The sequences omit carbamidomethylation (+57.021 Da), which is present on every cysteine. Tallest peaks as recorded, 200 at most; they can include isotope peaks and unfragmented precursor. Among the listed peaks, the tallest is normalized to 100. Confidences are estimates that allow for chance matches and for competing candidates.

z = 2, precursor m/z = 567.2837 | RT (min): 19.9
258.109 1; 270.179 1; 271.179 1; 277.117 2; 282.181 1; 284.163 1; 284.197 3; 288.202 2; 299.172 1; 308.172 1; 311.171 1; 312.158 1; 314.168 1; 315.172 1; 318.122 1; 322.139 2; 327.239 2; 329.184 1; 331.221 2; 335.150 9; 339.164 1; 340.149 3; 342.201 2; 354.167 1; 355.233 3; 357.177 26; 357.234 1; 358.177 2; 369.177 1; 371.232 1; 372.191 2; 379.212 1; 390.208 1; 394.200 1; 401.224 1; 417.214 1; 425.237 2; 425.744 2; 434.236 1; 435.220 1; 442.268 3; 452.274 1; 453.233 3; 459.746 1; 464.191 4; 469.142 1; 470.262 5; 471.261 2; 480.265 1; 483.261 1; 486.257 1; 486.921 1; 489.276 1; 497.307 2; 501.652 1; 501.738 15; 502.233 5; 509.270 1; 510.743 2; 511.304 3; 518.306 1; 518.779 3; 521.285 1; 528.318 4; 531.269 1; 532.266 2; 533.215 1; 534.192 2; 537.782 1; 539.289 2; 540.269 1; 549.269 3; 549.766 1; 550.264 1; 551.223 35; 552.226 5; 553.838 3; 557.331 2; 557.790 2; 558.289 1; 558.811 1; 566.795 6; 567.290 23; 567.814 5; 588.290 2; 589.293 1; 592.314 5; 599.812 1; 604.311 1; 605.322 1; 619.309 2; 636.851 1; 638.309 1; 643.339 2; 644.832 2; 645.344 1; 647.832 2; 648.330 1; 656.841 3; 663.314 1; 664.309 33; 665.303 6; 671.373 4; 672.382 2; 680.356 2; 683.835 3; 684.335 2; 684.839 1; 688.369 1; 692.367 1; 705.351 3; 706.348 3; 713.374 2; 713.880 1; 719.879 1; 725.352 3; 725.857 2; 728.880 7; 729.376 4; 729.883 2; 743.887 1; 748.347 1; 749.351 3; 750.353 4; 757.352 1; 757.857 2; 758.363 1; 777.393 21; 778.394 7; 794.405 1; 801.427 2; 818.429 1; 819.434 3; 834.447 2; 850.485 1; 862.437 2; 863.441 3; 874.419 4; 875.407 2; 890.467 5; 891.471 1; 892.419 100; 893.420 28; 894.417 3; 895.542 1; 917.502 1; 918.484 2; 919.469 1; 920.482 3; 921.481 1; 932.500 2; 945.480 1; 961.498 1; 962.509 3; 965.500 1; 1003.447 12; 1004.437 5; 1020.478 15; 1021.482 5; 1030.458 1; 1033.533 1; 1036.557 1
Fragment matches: [(335.15, "y2 +CR"), (464.19, "y3 +E"), (551.22, "y4 +S"), (664.31, "y5 +L"), (777.39, "y6 +L"), (892.42, "y7 +D"), (1020.48, "y8 +Q"), (510.74, "y8^2"), (357.18, "b3 +IQD"), (470.26, "b4 +L"), (318.12, "y2-NH3"), (533.22, "y4-H2O"), (534.19, "y4-NH3"), (1003.45, "y8-NH3"), (501.74, "y8-H2O^2"), (502.23, "y8-NH3^2"), (339.16, "b3-H2O"), (340.15, "b3-NH3"), (453.23, "b4-NH3"), (329.18, "a3"), (442.27, "a4"), (342.20, "int DLL"), (358.18, "b3 iso1"), (471.26, "b4 iso1"), (552.23, "y4 iso1"), (778.39, "y6 iso1"), (893.42, "y7 iso1"), (894.42, "y7 iso2"), (1021.48, "y8 iso1")]
Proposed sequence: IQDLLSECR, firm
Mods: only the fixed ones
Error: -1.6 ppm
Backbone bonds with an ion: 7 of 8
Species: Myxococcus xanthus
Order not fixed by the main ion series: C8-R9

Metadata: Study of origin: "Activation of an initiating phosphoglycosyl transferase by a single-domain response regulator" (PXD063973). The sample under study is from Myxococcus xanthus DK 1622. Proteolytic enzyme: trypsin. Precursors were fragmented using HCD; instrument: Orbitrap Exploris 480.